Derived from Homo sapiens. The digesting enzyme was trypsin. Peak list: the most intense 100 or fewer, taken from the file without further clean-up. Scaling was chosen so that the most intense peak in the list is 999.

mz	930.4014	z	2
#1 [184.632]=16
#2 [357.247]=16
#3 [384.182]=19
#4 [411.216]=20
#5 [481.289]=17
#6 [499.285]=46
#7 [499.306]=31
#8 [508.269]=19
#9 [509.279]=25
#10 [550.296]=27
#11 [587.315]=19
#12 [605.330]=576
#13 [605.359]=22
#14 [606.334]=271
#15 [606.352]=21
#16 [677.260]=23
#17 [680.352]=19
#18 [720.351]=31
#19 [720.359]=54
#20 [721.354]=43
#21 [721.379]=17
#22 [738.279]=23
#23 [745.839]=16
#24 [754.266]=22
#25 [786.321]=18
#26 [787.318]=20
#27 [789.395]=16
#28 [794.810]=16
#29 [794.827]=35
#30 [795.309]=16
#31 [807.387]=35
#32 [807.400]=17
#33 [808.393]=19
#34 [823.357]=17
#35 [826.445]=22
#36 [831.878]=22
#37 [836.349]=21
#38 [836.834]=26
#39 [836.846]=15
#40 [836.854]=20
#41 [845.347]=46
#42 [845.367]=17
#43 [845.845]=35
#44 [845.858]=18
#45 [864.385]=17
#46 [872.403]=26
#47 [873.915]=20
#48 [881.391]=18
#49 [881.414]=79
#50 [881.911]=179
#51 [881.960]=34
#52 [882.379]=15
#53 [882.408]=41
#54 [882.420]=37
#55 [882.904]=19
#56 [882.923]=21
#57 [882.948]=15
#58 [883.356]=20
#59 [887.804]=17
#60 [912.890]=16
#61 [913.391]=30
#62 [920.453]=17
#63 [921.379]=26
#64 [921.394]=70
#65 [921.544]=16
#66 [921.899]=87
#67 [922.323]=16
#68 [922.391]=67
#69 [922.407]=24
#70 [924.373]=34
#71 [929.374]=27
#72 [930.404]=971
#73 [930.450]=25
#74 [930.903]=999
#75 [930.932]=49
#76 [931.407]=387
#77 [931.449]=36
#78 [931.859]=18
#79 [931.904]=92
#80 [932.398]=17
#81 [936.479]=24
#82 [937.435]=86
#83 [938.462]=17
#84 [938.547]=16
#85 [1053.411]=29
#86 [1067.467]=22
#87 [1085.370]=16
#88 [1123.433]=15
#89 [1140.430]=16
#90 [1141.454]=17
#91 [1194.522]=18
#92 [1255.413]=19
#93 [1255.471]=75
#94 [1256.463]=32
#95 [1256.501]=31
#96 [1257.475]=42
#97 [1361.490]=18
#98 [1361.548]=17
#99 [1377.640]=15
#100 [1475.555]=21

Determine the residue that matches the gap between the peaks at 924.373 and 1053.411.
The distance between the peaks is 129.038, which fits the residue mass of glutamate (E), 129.043.

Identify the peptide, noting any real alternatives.
VATLNS[Phospho]EEESDPPTYK
Probability correct: 99%

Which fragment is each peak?
ion	m/z
y3	411.22
b5	499.29
y4	508.27
y5-18	587.32
y5	605.33
y5 isotope	606.33
y6	720.36
y12^2	738.28
y13-98^2	745.84
y13-17^2	786.32
y13^2	794.83
y7	807.39
y7 isotope	808.39
y15-98^2	831.88
y14-18^2	836.35
y14-17^2	836.83
y14-18^2 isotope	836.85
y14-18^2 isotope	836.85
y14^2	845.35
y14^2 isotope	845.85
prec-98^2	881.41
prec-18^2	921.39
prec-17^2	921.90
prec-17^2 isotope	922.41
b8	924.37
prec^2	930.40
prec^2 isotope	930.90
prec^2 2nd isotope	931.41
prec^2 3rd isotope	931.90
b9	1053.41
b10-17	1123.43
b10	1140.43
y10	1194.52
b11	1255.47
b11 isotope	1256.46
b11 2nd isotope	1257.48
y11	1361.49
y12	1475.56

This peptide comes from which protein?
Vigilin (HDLBP, Q00341), residues 26 to 41.

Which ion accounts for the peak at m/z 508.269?
m/z 508.269 corresponds to y4, i.e. the last 4 residues (PTYK), charge 1+.